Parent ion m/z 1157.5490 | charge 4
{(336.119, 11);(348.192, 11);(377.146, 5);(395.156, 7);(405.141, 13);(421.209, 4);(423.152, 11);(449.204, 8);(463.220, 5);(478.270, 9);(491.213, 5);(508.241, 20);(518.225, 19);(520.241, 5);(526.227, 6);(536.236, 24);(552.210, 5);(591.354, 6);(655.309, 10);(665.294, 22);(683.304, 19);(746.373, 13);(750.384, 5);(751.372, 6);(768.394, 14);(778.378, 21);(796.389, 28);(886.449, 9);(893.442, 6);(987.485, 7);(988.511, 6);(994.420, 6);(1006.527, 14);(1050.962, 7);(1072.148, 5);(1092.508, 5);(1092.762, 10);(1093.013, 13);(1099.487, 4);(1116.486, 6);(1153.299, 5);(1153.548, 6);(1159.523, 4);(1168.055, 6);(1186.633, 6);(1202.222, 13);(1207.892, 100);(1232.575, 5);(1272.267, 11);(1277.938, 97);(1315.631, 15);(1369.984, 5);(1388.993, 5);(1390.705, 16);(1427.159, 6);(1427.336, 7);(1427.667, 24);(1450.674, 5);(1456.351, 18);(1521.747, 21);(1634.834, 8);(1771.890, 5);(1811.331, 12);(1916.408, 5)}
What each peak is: 1207.89 (y31^3) | 1277.94 (y33^3) | 796.39 (b7) | 1427.67 (y37^3 iso1) | 665.29 (b6-H2O) | 778.38 (b7-H2O) | 1521.75 (y13) | 683.30 (b6) | 1456.35 (y38^3) | 1390.71 (y12) | 1315.63 (y34^3) | 768.39 (a7) | 1006.53 (b9) | 1093.01 (y38^4 iso2) | 1811.33 (y31^2) | 348.19 (b3) | 423.15 (SN[Deamidated]GY internal) | 336.12 (N[Deamidated]GY internal) | 655.31 (a6) | 1092.76 (y38^4 iso1) | 478.27 (y4) | 886.45 (y15^2) | 449.20 (N[Deamidated]GYI internal) | 1634.83 (y14) | 987.49 (y17^2) | 1427.34 (y37^3) | 1153.55 (parent-NH3^4 iso1) | 1168.06 (y20^2) | 526.23 (PGQQD internal) | 988.51 (b9-H2O) | 893.44 (b8) | 1427.16 (y24^2) | 591.35 (y5) | 377.15 (DNF internal) | 1388.99 (y36^3) | 1232.58 (y21^2) | 1153.30 (parent-NH3^4) | 1916.41 (y33^2) | 1771.89 (y15) | 1369.98 (y35^3) | 463.22 (b4) | 1092.51 (y38^4) | 520.24 (b5)
Peptide matches: {"FLSN[Deamidated]GYIPIPGQQDKDNFQETMEAMHIMGFSHEEILSMLK": "90%"}
Mods: deamidation on N4; Formula: C205H312N50O64S4; Precursor mass error: +1.9 ppm; Bond coverage: 18 of 39; Protein match: Myosin-10 (MYH10, P35580); Taxon: Homo sapiens; Neutral mass: 4626.167 Da; Residues the ladder does not order: F1-L2, P10-D16, N17-Q19, T21-E23, A24-M25, G29-I35, S37-K40

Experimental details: organism=Homo sapiens. Sample conditions: strain: HEK293T; material: cells; treatment: MAGED2 R446C bait; genotype: MAGED2 R446C. The proteins had been digested by trypsin. For these spectra the fragmentation method was HCD.